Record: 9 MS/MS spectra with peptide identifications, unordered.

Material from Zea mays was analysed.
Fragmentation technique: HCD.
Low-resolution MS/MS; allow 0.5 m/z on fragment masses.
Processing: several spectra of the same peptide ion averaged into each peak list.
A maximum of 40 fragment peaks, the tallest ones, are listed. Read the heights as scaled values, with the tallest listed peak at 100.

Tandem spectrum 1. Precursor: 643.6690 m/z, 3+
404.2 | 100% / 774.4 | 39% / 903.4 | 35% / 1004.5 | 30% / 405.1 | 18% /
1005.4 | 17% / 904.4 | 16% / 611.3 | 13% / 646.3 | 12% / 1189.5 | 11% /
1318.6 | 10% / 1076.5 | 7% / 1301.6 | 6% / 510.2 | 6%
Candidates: {"DLGLLVENATEEQLGTAR": "90%"}
Molecular formula: C81H137N23O31 | Intensity explained: 92%
Marked peaks: 404.2 (y4), 405.1 (y4 M+1), 611.3 (b6), 774.4 (y7), 903.4 (y8), 904.4 (y8 M+1), 1004.5 (y9), 1005.4 (y9 M+1), 1189.5 (y11), 1301.6 (y12-NH3), 1318.6 (y12)

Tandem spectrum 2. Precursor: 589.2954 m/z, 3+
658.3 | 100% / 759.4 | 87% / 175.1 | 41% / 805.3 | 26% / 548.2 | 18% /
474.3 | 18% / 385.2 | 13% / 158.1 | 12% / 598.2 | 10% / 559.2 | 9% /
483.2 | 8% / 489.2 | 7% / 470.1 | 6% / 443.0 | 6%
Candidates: {"APSSYIADTTTANAQVR": "90%"}
Molecular formula: C74H120N22O28 | Intensity explained: 79%
Marked peaks: 158.1 (y1-NH3), 175.1 (y1), 385.2 (y3-NH3), 489.2 (b5-NH3), 658.3 (y6), 759.4 (y7), 805.3 (b8)

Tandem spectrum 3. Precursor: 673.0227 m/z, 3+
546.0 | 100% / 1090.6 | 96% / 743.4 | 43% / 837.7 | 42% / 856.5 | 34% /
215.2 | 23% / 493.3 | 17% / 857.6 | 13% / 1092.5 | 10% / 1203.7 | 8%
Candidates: {"ETLVELELPHLLHSC(cam)AR": "90%"}
Molecular formula: C88H145N25O27S | Intensity explained: 92%
Marked peaks: 493.3 (y4), 546.0 (y9^2), 743.4 (y6), 837.7 (y14^2), 856.5 (y7), 857.6 (y7 M+1), 1090.6 (y9), 1203.7 (y10)

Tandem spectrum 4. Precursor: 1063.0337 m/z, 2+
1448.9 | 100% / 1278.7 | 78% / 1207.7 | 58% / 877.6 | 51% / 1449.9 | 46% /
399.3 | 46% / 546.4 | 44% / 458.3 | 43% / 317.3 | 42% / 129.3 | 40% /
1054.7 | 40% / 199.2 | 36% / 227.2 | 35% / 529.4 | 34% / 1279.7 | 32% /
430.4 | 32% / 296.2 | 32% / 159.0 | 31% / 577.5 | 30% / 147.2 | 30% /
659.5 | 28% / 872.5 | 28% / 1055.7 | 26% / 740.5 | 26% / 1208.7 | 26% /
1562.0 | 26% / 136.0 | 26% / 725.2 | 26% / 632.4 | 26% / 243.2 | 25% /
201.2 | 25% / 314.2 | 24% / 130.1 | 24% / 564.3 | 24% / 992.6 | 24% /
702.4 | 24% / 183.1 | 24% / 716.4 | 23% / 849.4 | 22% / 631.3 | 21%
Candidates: {"EATDFLGLASQDHYFIGLK": "99%"}
Molecular formula: C98H145N23O30 | Intensity explained: 64%
Marked peaks: 129.3 (y1-H2O), 136.0 (Imm-Y), 147.2 (y1), 183.1 (b2-H2O), 201.2 (b2), 243.2 (y2-NH3), 317.3 (y3), 399.3 (b4-H2O), 430.4 (y4), 564.3 (b5), 577.5 (y5), 659.5 (b6-H2O), 716.4 (b7-H2O), 725.2 (y13^2), 740.5 (y6), 877.6 (y7), 992.6 (y8), 1207.7 (y10), 1208.7 (y10 M+1), 1278.7 (y11), 1279.7 (y11 M+1), 1448.9 (y13), 1449.9 (y13 M+1), 1562.0 (y14)

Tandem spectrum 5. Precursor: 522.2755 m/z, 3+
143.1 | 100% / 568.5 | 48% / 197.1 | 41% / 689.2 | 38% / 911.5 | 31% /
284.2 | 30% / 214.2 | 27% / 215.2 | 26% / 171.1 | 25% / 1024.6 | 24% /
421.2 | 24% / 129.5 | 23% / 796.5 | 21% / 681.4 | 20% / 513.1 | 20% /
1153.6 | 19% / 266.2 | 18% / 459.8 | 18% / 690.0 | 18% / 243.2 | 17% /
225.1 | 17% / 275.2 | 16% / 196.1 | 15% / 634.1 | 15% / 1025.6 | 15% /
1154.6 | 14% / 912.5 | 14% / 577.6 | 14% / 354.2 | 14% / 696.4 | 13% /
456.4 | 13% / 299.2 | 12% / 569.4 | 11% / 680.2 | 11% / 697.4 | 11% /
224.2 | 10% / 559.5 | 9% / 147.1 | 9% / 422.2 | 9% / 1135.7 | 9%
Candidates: {"AVQIELDDLFHHK": "99%"}
Molecular formula: C71H109N19O21 | Intensity explained: 60%
Marked peaks: 143.1 (a2), 147.1 (y1), 171.1 (b2), 266.2 (y2-H2O or y6^3), 284.2 (y2), 299.2 (b3), 421.2 (y3), 422.2 (y3 M+1), 456.4 (y7^2), 513.1 (y8^2), 568.5 (y4), 569.4 (y4 M+1), 577.6 (y9^2), 634.1 (y10^2), 681.4 (y5), 796.5 (y6), 911.5 (y7), 912.5 (y7 M+1), 1024.6 (y8), 1025.6 (y8 M+1), 1153.6 (y9), 1154.6 (y9 M+1)

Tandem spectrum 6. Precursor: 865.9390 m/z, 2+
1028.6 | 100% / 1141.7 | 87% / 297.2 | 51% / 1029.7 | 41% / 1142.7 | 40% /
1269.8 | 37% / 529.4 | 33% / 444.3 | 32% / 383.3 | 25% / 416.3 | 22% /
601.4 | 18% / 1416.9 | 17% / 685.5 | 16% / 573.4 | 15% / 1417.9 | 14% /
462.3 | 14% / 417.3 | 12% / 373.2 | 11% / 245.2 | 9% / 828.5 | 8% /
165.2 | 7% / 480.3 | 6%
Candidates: {"EANFQLDSLIAEPQR": "90%"}
Molecular formula: C75H119N21O26 | Intensity explained: 85%
Marked peaks: 297.2 (b3-H2O), 383.3 (y3-NH3), 444.3 (b4-H2O), 462.3 (b4), 529.4 (y4), 573.4 (b5-NH3), 685.5 (b6-H2O), 1028.6 (y9), 1029.7 (y9 M+1), 1141.7 (y10), 1142.7 (y10 M+1), 1269.8 (y11), 1416.9 (y12), 1417.9 (y12 M+1)

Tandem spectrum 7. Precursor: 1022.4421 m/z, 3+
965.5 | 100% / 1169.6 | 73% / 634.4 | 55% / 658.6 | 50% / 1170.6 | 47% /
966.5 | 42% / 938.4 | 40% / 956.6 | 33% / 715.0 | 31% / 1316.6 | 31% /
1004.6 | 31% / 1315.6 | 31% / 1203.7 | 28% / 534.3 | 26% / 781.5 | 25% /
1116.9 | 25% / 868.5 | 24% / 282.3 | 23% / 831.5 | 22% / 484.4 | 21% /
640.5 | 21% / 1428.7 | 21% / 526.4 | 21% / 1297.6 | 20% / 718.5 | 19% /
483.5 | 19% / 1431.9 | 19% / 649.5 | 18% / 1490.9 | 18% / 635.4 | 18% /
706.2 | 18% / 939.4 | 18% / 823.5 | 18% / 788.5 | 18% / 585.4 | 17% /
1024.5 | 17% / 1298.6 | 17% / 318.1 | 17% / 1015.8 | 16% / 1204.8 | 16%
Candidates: {"EGMGGGGSHADPFDIFSSFFGPSFGGGGGSSR": "90%"}
Molecular formula: C134H185N37O45S | Intensity explained: 68%
Marked peaks: 318.1 (b3), 483.5 (y11^2), 585.4 (y13^2), 634.4 (y8), 635.4 (y8 M+1), 658.6 (b14^2), 715.0 (b15^2), 781.5 (y9), 788.5 (b16^2), 868.5 (y10), 938.4 (b11-H2O), 939.4 (b11-H2O M+1), 956.6 (b11), 965.5 (y11), 966.5 (y11 M+1), 1169.6 (y13), 1170.6 (y13 M+1), 1297.6 (b14-H2O), 1298.6 (b14-H2O M+1), 1315.6 (b14), 1316.6 (y14), 1428.7 (b15), 1490.9 (y16)

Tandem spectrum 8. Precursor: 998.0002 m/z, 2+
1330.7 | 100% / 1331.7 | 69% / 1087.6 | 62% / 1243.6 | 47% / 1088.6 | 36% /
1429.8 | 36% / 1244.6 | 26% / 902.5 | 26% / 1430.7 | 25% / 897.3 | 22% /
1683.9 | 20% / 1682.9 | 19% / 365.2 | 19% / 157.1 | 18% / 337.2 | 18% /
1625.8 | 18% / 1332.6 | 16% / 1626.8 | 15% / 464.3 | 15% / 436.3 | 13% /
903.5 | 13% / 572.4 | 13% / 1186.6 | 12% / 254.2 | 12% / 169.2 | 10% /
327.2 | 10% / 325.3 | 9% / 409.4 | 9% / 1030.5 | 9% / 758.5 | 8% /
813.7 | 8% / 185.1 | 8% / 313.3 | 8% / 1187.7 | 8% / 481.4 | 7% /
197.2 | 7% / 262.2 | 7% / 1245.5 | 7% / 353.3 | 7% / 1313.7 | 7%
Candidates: {"AIQGPVVSGVGQGSGEYFSR": "99%"}
Molecular formula: C87H135N25O29 | Intensity explained: 79%
Marked peaks: 157.1 (y1-H2O or a2), 185.1 (b2), 262.2 (y2), 313.3 (b3), 353.3 (b4-NH3), 409.4 (y3), 572.4 (y4), 758.5 (y6), 813.7 (y16^2), 902.5 (y8), 903.5 (y8 M+1), 1030.5 (y9), 1087.6 (y10), 1088.6 (y10 M+1), 1186.6 (y11), 1187.7 (y11 M+1), 1243.6 (y12), 1244.6 (y12 M+1), 1313.7 (y13-NH3), 1330.7 (y13), 1331.7 (y13 M+1), 1429.8 (y14), 1430.7 (y14 M+1), 1625.8 (y16), 1626.8 (y16 M+1), 1682.9 (y17), 1683.9 (y17 M+1)

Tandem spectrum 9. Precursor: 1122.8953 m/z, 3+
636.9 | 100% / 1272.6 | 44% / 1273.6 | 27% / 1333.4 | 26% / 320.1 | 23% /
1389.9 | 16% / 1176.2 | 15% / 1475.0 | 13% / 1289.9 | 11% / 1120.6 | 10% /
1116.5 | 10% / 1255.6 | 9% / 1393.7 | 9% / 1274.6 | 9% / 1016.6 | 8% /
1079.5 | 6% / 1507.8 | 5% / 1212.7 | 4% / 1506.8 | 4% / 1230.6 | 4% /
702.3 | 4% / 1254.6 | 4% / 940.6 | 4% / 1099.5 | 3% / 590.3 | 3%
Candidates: {"DGFVGLLSNLIGETAHLQNDPPTYRPQEER": "90%"}
Molecular formula: C147H228N42O49 | Intensity explained: 80%
Marked peaks: 320.1 (b3), 636.9 (y10^2), 702.3 (b7), 940.6 (y15^2), 1176.2 (y20^2), 1254.6 (y10-H2O), 1255.6 (y10-NH3), 1272.6 (y10), 1273.6 (y10 M+1), 1289.9 (y22^2), 1333.4 (y23^2), 1389.9 (y24^2), 1475.0 (y26^2)